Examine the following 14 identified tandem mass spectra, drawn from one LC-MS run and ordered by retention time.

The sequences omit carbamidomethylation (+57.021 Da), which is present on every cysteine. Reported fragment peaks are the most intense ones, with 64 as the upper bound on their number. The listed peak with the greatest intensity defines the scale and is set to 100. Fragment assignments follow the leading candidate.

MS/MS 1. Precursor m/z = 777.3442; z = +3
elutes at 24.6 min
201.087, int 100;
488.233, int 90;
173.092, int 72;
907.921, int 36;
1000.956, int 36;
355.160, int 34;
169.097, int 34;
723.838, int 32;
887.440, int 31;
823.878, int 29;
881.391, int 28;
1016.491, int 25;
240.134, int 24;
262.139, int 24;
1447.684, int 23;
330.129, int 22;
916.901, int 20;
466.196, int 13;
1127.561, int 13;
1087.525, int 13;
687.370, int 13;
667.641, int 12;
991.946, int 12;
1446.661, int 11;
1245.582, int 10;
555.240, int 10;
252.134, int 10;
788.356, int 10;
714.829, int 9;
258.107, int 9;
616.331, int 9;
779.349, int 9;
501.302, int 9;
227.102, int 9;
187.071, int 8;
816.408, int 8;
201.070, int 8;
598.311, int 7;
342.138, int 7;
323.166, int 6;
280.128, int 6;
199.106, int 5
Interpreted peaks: 262.139 [y2] | 488.233 [y4] | 616.331 [y5] | 687.370 [y6] | 816.408 [y7] | 887.440 [y8] | 1016.491 [y9] | 1087.525 [y10] | 1245.582 [y12] | 1446.661 [y15] | 723.838 [y15++] | 788.356 [y16++] | 823.878 [y17++] | 881.391 [y18++] | 916.901 [y19++] | 1000.956 [y21++] | 667.641 [y21+++] | 201.087 [b2] | 330.129 [b3] | 598.311 [y5-H2O] | 714.829 [y15-H2O++] | 779.349 [y16-H2O++] | 991.946 [y21-H2O++] | 173.092 [a2] | 169.097 [internal-PA] | 187.071 [internal-AD] | 199.106 [internal-EP-CO] | 227.102 [internal-EP] | 240.134 [internal-PAA] | 258.107 [internal-AAD] | 355.160 [internal-PAAD] | 555.240 [internal-PAADAE]
Assignment: AEEPAADAEGGSGTAEAEAKPEDK
Confidence: 90%
Precursor error: -3.7 ppm | Cleavages seen: 16 of 23 | From protein: Uncharacterized protein (PANT1444_LOCUS7650, A0A7S0EED9) | Neutral mass: 2329.011 Da | Order taken from the database: A1-E2, P4-A5, G10-S12, G13-T14, P21-E22, D23-K24

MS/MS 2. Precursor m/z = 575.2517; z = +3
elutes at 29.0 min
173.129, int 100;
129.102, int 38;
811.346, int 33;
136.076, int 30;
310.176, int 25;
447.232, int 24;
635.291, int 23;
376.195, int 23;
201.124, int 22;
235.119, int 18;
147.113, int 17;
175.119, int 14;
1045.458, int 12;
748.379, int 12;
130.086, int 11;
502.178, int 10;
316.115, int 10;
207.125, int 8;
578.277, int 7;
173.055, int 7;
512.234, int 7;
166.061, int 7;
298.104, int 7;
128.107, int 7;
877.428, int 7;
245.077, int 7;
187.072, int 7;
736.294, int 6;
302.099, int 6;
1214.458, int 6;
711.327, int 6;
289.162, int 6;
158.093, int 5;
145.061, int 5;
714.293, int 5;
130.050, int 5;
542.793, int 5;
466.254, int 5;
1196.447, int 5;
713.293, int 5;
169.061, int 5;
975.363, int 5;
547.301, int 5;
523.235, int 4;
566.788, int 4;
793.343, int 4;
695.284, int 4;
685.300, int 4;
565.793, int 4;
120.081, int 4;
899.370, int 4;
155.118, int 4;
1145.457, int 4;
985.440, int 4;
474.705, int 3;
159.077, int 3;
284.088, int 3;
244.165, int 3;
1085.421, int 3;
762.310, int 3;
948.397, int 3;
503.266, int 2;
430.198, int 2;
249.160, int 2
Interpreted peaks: 147.113 [y1] | 310.176 [y2] | 512.234 [y4] | 714.293 [y6] | 811.346 [y7] | 948.397 [y8] | 474.705 [y8++] | 1045.458 [y9] | 523.235 [y9++] | 762.310 [y13++] | 201.124 [b2] | 129.102 [y1-H2O] | 130.086 [y1-NH3] | 793.343 [y7-H2O] | 173.129 [a2] | 159.077 [internal-EG-CO] | 169.061 [internal-EG-H2O] | 187.072 [internal-EG] | 207.125 [internal-PH-CO] | 235.119 [internal-PH] | 298.104 [internal-EGE-H2O] | 316.115 [internal-EGE] | 502.178 [internal-PSDSD] | 136.076 [imm(Y)]
Assignment: TVEGEYPHPSDSDYK
Confidence: 99%
Precursor error: -2.3 ppm | Cleavages seen: 8 of 14 | From protein: Uncharacterized protein (PANT1444_LOCUS12939, A0A7S0EUG5) | Neutral mass: 1722.733 Da | Order taken from the database: T1-V2, E3-Y6, S10-D11, S12-D13

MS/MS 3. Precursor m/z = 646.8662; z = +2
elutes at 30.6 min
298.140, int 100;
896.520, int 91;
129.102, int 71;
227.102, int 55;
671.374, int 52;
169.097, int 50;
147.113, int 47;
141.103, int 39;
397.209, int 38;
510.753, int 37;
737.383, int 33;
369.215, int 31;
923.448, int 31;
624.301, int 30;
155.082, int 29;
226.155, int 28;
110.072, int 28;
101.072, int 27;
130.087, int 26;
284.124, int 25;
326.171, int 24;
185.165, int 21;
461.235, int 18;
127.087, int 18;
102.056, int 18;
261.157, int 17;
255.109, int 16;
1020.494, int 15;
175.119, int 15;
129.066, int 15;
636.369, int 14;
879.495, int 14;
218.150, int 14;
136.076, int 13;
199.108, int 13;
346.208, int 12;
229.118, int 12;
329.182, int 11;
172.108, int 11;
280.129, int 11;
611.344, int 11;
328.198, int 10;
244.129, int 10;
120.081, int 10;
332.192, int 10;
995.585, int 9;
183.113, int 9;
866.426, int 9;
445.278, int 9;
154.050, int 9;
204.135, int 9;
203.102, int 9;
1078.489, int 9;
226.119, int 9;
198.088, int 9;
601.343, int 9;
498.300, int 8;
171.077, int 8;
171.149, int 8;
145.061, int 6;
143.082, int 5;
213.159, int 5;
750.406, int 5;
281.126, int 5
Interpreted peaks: 147.113 [y1] | 261.157 [y2] | 332.192 [y3] | 445.278 [y4] | 671.374 [y6] | 896.520 [y8] | 995.585 [y9] | 498.300 [y9++] | 611.344 [y11++] | 169.097 [b2] | 298.140 [b3] | 397.209 [b4] | 129.102 [y1-H2O] | 130.087 [y1-NH3] | 244.129 [y2-NH3] | 879.495 [y8-NH3] | 280.129 [b3-H2O] | 141.103 [a2] | 369.215 [a4] | 326.171 [internal-PEV] | 636.369 [internal-PKPELA] | 102.056 [imm(E)]
Assignment: APEVPKPELANK
Confidence: 99%
Precursor error: +3.3 ppm | Cleavages seen: 9 of 11 | From protein: NAC-A/B domain-containing protein (PANT1444_LOCUS22103, A0A7S0I6J4) | Neutral mass: 1291.718 Da | Order taken from the database: P5-K6, P7-E8
Another precursor seems to contribute: AGSGPGELYDQAK (2+), giving 129.066 [b2] | 218.150 [y2] | 346.208 [y3] | 461.235 [y4] | 624.301 [y5] | 737.383 [y6] | 866.426 [y7] | 923.448 [y8] | 1020.494 [y9]

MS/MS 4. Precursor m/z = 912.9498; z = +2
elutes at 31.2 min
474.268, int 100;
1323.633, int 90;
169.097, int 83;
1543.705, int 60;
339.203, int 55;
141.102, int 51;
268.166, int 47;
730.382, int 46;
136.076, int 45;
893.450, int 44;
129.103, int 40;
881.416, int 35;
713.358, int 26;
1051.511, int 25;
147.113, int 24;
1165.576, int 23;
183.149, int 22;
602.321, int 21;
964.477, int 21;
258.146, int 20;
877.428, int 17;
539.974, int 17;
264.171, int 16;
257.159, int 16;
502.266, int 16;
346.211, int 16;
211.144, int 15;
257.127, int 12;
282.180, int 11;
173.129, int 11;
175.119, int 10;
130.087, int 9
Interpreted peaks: 147.113 [y1] | 346.211 [y3] | 474.268 [y4] | 602.321 [y5] | 730.382 [y6] | 893.450 [y7] | 964.477 [y8] | 1051.511 [y9] | 1165.576 [y10] | 1323.633 [y12] | 1543.705 [y14] | 877.428 [y16++] | 169.097 [b2] | 282.180 [b3] | 339.203 [b4] | 502.266 [b5] | 129.103 [y1-H2O] | 130.087 [y1-NH3] | 257.159 [y2-H2O] | 258.146 [y2-NH3] | 713.358 [y6-NH3] | 264.171 [b3-H2O] | 141.102 [a2] | 183.149 [internal-PL-CO] | 211.144 [internal-PL] | 268.166 [internal-PLG] | 136.076 [imm(Y)]
Assignment: APLGYGTNSAYQQQAQK
Confidence: 99%
Precursor error: +2.6 ppm | Cleavages seen: 14 of 16 | From protein: Uncharacterized protein (PANT1444_LOCUS7650, A0A7S0EED9) | Neutral mass: 1823.885 Da | Order taken from the database: G6-T7, A15-Q16

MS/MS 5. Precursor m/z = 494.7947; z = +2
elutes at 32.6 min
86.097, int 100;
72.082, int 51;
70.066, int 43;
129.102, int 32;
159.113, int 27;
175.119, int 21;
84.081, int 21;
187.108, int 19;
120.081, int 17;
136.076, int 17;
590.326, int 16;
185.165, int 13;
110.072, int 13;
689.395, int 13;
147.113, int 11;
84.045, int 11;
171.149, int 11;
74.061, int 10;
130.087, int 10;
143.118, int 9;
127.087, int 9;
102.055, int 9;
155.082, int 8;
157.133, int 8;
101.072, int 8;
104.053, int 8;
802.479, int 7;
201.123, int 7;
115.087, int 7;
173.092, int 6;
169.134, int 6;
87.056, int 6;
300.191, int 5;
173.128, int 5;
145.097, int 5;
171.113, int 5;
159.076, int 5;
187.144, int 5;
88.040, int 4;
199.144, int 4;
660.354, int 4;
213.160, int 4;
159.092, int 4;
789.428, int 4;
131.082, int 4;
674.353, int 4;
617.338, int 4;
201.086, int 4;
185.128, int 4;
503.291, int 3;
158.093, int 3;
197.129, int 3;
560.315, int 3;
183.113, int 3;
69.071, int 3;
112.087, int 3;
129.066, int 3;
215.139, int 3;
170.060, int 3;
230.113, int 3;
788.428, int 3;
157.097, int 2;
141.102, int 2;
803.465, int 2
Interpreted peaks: 175.119 [y1] | 503.291 [y4] | 590.326 [y5] | 689.395 [y6] | 802.479 [y7] | 187.108 [b2] | 300.191 [b3] | 158.093 [y1-NH3] | 159.113 [a2] | 72.082 [imm(V)] | 84.045 [imm(Q-NH3)] | 86.097 [imm(L/I)] | 101.072 [imm(Q)] | 112.087 [imm(R-NH3)]
Assignment: SVIVSSQLR
Confidence: 99%
Precursor error: +3.6 ppm | Cleavages seen: 5 of 8 | From protein: Phosphoglycerate mutase (2,3-diphosphoglycerate-dependent) (PANT1444_LOCUS18698, A0A7S0HZQ7) | Neutral mass: 987.575 Da | Order taken from the database: S1-V2, S6-L8

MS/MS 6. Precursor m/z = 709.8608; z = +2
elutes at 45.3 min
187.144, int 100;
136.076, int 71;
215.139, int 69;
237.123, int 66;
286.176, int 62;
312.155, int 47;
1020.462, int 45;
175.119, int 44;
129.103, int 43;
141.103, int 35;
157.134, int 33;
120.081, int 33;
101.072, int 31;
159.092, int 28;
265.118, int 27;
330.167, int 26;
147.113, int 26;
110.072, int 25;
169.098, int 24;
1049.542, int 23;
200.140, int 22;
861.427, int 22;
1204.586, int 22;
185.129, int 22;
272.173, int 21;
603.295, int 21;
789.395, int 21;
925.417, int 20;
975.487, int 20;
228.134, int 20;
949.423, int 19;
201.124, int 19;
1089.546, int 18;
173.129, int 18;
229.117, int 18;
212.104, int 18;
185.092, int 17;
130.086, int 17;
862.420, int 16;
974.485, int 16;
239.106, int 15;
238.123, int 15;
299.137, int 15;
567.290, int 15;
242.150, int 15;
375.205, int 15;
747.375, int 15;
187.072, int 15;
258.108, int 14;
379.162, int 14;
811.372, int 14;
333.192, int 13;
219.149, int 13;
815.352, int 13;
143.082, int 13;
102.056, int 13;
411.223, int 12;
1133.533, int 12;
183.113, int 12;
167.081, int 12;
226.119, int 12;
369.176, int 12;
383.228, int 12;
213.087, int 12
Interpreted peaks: 147.113 [y1] | 375.205 [y3] | 603.295 [y6] | 789.395 [y8] | 949.423 [y9] | 1020.462 [y10] | 1133.533 [y11] | 1204.586 [y12] | 215.139 [b2] | 286.176 [b3] | 129.103 [y1-H2O] | 130.086 [y1-NH3] | 187.144 [a2] | 212.104 [internal-GGP]
Assignment: TIAIACSVNGGPMK
Confidence: 99%
Precursor error: +0.9 ppm | Cleavages seen: 8 of 13 | From protein: Plasma membrane ATPase (PANT1444_LOCUS19068, A0A7S0I0Q1) | Neutral mass: 1417.707 Da | Order taken from the database: T1-I2, S7-V8, N9-G11, P12-M13

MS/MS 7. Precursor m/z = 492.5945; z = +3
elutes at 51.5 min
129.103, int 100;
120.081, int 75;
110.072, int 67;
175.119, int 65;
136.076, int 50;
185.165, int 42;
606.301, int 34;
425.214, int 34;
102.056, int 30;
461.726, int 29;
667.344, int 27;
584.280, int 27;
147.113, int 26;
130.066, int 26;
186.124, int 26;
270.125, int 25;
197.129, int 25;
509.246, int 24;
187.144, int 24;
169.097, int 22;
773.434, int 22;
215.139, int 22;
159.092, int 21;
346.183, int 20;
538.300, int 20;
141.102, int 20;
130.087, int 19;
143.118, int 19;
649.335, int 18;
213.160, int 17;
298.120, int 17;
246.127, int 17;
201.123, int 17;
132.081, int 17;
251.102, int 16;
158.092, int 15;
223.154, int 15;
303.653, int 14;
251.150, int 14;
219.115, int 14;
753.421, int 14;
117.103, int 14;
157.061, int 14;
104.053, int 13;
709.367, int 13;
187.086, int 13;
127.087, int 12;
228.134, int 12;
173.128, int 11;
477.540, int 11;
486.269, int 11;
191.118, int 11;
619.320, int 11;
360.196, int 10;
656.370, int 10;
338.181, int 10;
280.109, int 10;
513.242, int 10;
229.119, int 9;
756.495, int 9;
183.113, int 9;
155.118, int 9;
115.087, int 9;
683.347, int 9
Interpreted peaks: 175.119 [y1] | 649.335 [y5] | 360.196 [b3] | 158.092 [y1-NH3] | 486.269 [y4-CH4SO] | 656.370 [y6-CH4SO] | 753.421 [y7-CH4SO] | 183.113 [b2-CH4SO] | 219.115 [a2] | 102.056 [imm(E)] | 104.053 [imm(M)]
Assignment: M[Oxidation]VIEAVPAVEM[Oxidation]VR
Confidence: 85%
Alternatives: something else, 15%
Precursor error: +6.3 ppm | Cleavages seen: 3 of 12 | From protein: glutamate-1-semialdehyde 2,1-aminomutase (PANT1444_LOCUS16460, A0A7S0F5C6) | Neutral mass: 1474.762 Da | Order taken from the database: M1-I3, E4-A8, V9-V12

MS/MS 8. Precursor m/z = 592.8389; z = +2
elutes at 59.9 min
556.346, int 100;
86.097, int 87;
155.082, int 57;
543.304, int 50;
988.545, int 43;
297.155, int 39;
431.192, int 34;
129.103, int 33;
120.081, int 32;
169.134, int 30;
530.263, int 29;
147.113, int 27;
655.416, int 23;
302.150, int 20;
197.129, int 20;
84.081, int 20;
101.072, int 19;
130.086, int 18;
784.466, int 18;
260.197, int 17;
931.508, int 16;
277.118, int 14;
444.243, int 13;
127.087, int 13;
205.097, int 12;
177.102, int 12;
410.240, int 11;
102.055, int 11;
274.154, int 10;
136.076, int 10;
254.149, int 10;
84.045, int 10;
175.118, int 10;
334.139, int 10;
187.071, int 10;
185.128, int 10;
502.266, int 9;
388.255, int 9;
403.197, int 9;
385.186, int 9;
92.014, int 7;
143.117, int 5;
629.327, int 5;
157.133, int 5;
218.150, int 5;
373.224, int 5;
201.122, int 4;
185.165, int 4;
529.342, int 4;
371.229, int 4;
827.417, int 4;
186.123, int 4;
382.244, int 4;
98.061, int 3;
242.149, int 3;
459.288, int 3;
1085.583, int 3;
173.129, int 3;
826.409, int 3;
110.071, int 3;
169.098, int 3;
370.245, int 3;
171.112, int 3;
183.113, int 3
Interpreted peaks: 147.113 [y1] | 260.197 [y2] | 388.255 [y3] | 459.288 [y4] | 556.346 [y5] | 655.416 [y6] | 784.466 [y7] | 931.508 [y8] | 988.545 [y9] | 1085.583 [y10] | 543.304 [y10++] | 197.129 [b2] | 254.149 [b3] | 530.263 [b5] | 629.327 [b6] | 129.103 [y1-H2O] | 130.086 [y1-NH3] | 370.245 [y3-H2O] | 371.229 [y3-NH3] | 169.134 [a2] | 502.266 [a5] | 127.087 [internal-PG-CO] | 155.082 [internal-PG] | 169.098 [internal-PA] | 177.102 [internal-GF-CO] | 205.097 [internal-GF] | 242.149 [internal-QI] | 277.118 [internal-FE] | 297.155 [internal-PAQ] | 302.150 [internal-PGF] | 334.139 [internal-GFE] | 410.240 [internal-PAQI] | 431.192 [internal-PGFE] | 84.045 [imm(E-H2O)] | 84.081 [imm(K-NH3)] | 86.097 [imm(L/I)] | 101.072 [imm(Q)] | 102.055 [imm(E)] | 120.081 [imm(F)]
Assignment: VPGFEVPAQIK
Confidence: 99%
Precursor error: +2.6 ppm | Cleavages seen: 10 of 10 | From protein: Glutathione transferase (PANT1444_LOCUS10887, A0A7S0ENP0) | Neutral mass: 1183.663 Da | Order taken from the database: none

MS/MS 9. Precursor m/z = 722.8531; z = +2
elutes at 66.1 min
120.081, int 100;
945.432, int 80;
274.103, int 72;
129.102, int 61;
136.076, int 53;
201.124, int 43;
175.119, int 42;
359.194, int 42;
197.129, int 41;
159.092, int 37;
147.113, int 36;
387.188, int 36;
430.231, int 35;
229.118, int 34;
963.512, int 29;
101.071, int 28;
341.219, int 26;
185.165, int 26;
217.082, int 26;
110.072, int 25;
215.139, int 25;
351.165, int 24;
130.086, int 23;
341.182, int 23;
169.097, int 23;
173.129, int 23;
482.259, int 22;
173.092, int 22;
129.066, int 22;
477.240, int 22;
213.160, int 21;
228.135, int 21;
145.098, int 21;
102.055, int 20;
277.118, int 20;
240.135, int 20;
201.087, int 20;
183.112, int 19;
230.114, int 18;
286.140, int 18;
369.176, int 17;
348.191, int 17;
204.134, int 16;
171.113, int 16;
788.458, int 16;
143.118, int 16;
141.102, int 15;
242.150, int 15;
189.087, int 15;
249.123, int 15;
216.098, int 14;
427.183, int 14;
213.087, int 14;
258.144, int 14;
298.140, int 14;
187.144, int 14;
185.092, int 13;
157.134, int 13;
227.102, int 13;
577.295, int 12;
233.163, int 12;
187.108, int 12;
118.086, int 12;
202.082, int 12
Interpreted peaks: 147.113 [y1] | 945.432 [y8] | 217.082 [b2] | 274.103 [b3] | 387.188 [b4] | 129.102 [y1-H2O] | 130.086 [y1-NH3] | 577.295 [y10-H2O++] | 369.176 [b4-H2O] | 482.259 [b5-H2O] | 189.087 [a2] | 359.194 [a4] | 286.140 [internal-DGL] | 298.140 [internal-PAE] | 427.183 [internal-PAEE] | 102.055 [imm(E)] | 159.092 [imm(W)]
Assignment: TDGLLPAEEWADK
Confidence: 90%
Precursor error: +2.4 ppm | Cleavages seen: 5 of 12 | From protein: Clathrin/coatomer adaptor adaptin-like N-terminal domain-containing protein (PANT1444_LOCUS635, A0A7S0H914) | Neutral mass: 1443.692 Da | Order taken from the database: T1-D2, P6-D12

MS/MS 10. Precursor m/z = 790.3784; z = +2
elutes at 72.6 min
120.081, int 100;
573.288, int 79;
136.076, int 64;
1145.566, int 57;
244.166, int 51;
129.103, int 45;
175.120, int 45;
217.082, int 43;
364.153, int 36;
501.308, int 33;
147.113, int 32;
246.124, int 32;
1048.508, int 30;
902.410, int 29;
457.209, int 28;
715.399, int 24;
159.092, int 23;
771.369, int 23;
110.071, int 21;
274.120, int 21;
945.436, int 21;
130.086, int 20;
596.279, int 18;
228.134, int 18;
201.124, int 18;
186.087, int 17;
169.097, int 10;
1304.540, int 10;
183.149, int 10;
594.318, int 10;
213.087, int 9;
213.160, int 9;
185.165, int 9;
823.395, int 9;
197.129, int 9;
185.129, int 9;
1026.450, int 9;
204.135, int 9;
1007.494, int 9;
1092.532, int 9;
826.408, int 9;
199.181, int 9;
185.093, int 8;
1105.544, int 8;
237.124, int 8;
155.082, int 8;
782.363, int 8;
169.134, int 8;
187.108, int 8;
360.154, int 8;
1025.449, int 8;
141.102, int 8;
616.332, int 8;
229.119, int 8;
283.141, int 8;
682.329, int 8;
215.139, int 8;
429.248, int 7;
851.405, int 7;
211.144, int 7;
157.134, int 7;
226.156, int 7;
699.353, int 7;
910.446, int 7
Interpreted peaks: 147.113 [y1] | 244.166 [y2] | 1048.508 [y10] | 1145.566 [y11] | 573.288 [y11++] | 682.329 [y13++] | 217.082 [b2] | 364.153 [b3] | 129.103 [y1-H2O] | 130.086 [y1-NH3] | 226.156 [y2-H2O] | 360.154 [internal-PFD] | 457.209 [internal-PPFD] | 120.081 [imm(F)]
Assignment: TDFAPPFDAATAMPK
Confidence: 90%
Precursor error: +2.2 ppm | Cleavages seen: 6 of 14 | From protein: NADH:quinone oxidoreductase/Mrp antiporter transmembrane domain-containing protein (PANT1444_LOCUS1228, A0A7S0HC62) | Neutral mass: 1578.742 Da | Order taken from the database: T1-D2, P6-M13

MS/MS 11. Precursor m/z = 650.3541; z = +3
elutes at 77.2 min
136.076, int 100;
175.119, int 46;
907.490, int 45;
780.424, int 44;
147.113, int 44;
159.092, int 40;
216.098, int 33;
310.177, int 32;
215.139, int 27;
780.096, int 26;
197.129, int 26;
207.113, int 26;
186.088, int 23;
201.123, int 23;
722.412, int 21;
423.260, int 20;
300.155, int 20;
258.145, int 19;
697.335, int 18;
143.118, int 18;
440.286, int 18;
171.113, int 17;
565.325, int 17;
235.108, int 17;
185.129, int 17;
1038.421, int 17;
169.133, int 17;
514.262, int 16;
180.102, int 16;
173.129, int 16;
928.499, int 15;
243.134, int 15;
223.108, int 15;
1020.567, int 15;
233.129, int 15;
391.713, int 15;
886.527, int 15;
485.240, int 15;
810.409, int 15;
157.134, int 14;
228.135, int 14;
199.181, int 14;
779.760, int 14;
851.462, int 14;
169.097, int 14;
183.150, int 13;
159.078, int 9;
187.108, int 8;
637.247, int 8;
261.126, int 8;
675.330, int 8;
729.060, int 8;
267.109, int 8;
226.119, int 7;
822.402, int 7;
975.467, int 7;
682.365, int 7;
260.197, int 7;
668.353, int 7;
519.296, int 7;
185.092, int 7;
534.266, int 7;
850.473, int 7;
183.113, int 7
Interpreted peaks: 147.113 [y1] | 310.177 [y2] | 423.260 [y3] | 722.412 [y6] | 850.473 [y7] | 907.490 [y8] | 1020.567 [y9] | 186.088 [b2] | 514.262 [b5] | 300.155 [internal-DAI] | 136.076 [imm(Y)]
Assignment: ANTNILSSQLGQDAIIYK
Confidence: 99%
Precursor error: +7.1 ppm | Cleavages seen: 9 of 17 | From protein: Uncharacterized protein (PANT1444_LOCUS8085, A0A7S0HFC4) | Neutral mass: 1948.040 Da | Order taken from the database: A1-N2, T3-I5, L6-Q9, D13-I15

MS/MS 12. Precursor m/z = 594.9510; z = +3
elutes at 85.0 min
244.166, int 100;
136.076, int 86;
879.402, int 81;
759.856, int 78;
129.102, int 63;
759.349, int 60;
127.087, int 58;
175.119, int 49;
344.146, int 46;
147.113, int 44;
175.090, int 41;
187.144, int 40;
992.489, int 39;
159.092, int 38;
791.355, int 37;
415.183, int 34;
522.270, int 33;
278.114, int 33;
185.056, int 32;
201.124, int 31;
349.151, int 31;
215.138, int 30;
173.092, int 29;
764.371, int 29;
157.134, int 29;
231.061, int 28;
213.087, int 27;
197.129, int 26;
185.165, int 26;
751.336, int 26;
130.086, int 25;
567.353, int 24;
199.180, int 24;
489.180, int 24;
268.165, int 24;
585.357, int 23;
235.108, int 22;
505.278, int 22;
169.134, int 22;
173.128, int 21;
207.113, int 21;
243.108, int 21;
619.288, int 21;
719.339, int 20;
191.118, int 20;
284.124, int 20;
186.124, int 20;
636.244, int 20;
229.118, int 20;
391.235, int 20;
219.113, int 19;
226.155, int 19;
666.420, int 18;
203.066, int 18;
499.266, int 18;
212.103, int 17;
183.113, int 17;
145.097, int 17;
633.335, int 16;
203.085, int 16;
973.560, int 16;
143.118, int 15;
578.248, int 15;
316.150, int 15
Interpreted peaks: 147.113 [y1] | 244.166 [y2] | 391.235 [y3] | 505.278 [y4] | 633.335 [y5] | 764.371 [y6] | 879.402 [y7] | 992.489 [y8] | 231.061 [b2] | 344.146 [b3] | 415.183 [b4] | 578.248 [b5] | 791.355 [b7] | 129.102 [y1-H2O] | 130.086 [y1-NH3] | 226.155 [y2-H2O] | 203.066 [a2] | 316.150 [a3] | 349.151 [internal-AYN] | 489.180 [internal-DMQN] | 136.076 [imm(Y)]
Assignment: DDIAYNVIDMQNFPK
Confidence: 99%
Precursor error: +1.0 ppm | Cleavages seen: 12 of 14 | From protein: Phosphoglycerate dehydrogenase (PANT1444_LOCUS9812, A0A7S0ELT1) | Neutral mass: 1781.831 Da | Order taken from the database: N6-V7

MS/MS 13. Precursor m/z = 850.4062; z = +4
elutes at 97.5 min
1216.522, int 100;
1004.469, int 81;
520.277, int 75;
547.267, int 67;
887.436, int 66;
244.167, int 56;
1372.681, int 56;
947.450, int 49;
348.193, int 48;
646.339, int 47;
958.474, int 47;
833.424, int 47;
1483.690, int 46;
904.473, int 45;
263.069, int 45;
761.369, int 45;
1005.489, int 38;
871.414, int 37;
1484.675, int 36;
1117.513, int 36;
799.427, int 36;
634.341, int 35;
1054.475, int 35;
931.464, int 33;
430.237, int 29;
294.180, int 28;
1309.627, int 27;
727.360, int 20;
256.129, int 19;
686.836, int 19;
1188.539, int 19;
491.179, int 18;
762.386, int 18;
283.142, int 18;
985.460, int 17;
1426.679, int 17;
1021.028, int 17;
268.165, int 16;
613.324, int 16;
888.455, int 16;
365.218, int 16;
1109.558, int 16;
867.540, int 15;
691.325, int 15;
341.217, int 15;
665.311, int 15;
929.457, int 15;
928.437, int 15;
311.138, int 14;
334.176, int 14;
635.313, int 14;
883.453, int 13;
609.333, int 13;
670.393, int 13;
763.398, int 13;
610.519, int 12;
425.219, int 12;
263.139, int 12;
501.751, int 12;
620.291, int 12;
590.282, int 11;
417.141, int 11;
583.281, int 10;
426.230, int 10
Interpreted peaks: 244.167 [y2] | 547.267 [y5] | 646.339 [y6] | 761.369 [y7] | 947.450 [y8] | 1004.469 [y9] | 1372.681 [y13] | 686.836 [y13++] | 958.474 [y18++] | 613.324 [b5] | 871.414 [b7] | 928.437 [b8] | 985.460 [b9] | 1216.522 [b11] | 1426.679 [b13] | 1483.690 [b14] | 1188.539 [a11] | 256.129 [internal-PTG] | 268.165 [internal-PLG] | 365.218 [internal-PLGP]
Assignment: LRLDDEEGGCAPLGPPFTTPTGIGWDVSSEPK
Confidence: 90%
Precursor error: -5.3 ppm | Cleavages seen: 14 of 31 | From protein: Uncharacterized protein (PANT1444_LOCUS19374, A0A7S0NE89) | Neutral mass: 3397.596 Da | Order taken from the database: L1-D5, C10-A11, P12-L13, P15-T19, P20-I23, S28-E30, P31-K32

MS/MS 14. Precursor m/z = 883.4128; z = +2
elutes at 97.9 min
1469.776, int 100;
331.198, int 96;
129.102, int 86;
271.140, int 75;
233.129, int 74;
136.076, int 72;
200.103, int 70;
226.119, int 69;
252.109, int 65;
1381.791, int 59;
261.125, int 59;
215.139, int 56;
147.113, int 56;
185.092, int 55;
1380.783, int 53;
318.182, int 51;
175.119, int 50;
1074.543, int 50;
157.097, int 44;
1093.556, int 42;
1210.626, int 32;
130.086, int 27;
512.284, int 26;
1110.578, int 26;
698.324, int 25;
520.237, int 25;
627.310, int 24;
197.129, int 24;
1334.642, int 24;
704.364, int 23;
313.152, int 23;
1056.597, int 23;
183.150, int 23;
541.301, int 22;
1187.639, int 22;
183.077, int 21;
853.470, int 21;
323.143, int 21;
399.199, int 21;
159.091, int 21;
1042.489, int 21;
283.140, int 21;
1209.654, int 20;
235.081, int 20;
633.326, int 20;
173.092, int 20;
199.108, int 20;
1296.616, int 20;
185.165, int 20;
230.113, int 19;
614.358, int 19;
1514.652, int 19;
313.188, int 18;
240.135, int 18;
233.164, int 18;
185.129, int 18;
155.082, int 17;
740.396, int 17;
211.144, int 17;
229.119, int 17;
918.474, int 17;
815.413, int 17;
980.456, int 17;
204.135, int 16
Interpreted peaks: 147.113 [y1] | 331.198 [y3] | 1296.616 [y11] | 252.109 [b2] | 323.143 [b3] | 698.324 [b6] | 129.102 [y1-H2O] | 130.086 [y1-NH3] | 313.188 [y3-H2O] | 235.081 [b2-NH3] | 159.091 [imm(W)]
Assignment: HNAFLDWFDTSTPSK
Confidence: 90%
Precursor error: +0.2 ppm | Cleavages seen: 6 of 14 | From protein: Peptidyl-prolyl cis-trans isomerase (PANT1444_LOCUS16962, A0A6T7TC19) | Neutral mass: 1764.811 Da | Order taken from the database: H1-N2, L5-D6, W7-T12, P13-S14

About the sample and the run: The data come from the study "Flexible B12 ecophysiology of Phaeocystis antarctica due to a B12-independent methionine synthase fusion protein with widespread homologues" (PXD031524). Species sampled: Phaeocystis antarctica. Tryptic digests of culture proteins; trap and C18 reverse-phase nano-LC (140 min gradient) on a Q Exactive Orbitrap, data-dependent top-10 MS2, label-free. Digest: trypsin. Note that the instrument was Q Exactive.